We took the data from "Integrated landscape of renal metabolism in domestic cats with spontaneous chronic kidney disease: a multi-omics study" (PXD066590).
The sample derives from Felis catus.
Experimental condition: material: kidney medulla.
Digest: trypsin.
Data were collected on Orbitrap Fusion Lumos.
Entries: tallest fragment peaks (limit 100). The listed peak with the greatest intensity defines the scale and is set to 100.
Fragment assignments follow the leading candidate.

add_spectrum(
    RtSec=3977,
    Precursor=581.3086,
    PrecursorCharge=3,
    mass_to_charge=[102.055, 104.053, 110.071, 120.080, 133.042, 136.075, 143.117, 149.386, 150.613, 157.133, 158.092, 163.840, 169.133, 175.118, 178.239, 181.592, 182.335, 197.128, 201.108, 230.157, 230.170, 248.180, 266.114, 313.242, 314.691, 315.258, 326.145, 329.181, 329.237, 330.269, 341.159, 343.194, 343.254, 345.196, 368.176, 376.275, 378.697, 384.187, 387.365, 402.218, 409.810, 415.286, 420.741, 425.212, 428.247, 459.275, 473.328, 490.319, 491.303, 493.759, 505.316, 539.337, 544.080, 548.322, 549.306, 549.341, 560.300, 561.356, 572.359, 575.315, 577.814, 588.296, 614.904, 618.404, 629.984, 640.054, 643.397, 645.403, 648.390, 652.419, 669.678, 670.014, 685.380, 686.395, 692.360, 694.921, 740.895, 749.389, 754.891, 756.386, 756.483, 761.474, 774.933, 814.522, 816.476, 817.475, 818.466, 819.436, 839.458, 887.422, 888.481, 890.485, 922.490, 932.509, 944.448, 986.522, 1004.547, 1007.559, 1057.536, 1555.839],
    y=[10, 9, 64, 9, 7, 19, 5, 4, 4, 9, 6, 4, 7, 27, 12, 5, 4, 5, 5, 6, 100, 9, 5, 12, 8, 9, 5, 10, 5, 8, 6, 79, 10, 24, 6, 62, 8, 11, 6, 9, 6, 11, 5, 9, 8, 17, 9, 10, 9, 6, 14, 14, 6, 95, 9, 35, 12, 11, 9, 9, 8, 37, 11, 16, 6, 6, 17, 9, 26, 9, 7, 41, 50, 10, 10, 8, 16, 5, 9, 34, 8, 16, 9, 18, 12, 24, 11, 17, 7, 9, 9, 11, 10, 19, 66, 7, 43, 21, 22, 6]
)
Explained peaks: tag ion (230.170), y3 (548.322), y4 2+ (343.194), b7 (944.448), immonium H (110.071), y1 (376.275), y4 (685.380), b3 (588.296), b5 (756.386), b1 (345.196), b8 (1057.536), a3 (560.300), b2 (402.218), immonium M (104.053), y2 (491.303), b6 (887.422), y9 2+ (577.814), y6 2+ (428.247), y7 (986.522), int GWP (341.159)
Candidate peptides:
#1 [TMT6plex]-DGWPAMGIHGDK[TMT6plex] | 0.99
Formula: C72[13C]8H122N18[15N]2O21S
Bond coverage: 10 of 11
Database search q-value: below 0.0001
Source protein: Probable ATP-dependent RNA helicase DDX5 (DDX5, A0ABI7ZW51)
Position in protein: 379-390
Organism: Felis catus
Measured neutral mass: 1740.904 Da
Stretches of unproven order: P4-A5